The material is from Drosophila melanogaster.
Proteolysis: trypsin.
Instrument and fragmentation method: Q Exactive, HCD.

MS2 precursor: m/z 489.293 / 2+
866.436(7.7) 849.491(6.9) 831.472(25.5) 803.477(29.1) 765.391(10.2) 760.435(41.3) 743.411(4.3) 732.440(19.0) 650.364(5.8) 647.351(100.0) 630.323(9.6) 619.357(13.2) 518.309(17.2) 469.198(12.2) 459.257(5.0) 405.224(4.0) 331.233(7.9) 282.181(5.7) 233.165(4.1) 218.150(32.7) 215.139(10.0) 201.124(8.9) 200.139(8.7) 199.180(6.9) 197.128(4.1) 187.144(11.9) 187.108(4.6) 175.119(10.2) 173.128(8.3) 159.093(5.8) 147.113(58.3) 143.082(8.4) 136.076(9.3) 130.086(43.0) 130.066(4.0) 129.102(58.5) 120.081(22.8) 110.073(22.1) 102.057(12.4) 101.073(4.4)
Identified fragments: y1 = 147.113, y2 = 218.150, y3 = 331.233, b3 = 405.224, b4 = 518.309, b5 = 647.351, b6 = 760.435, b7 = 831.472, y1-18 = 129.102, y1-17 = 130.086, y2-18 = 200.139, y2-17 = 201.124, b5-17 = 630.323, b6-17 = 743.411, a5 = 619.357, a6 = 732.440, a7 = 803.477, internal-TL-28 = 187.144, internal-TL-18 = 197.128, internal-TL = 215.139, imm E = 102.057, imm F = 120.081
Sequence: RFTLELAK (confidence 0.99)
Mods: none; Molecular formula: C45H76N12O12; Calculated monoisotopic mass: 976.5706 Da; Share of listed intensity explained: 79%; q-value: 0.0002; Taxon: Drosophila melanogaster; Measured neutral mass: 976.571 Da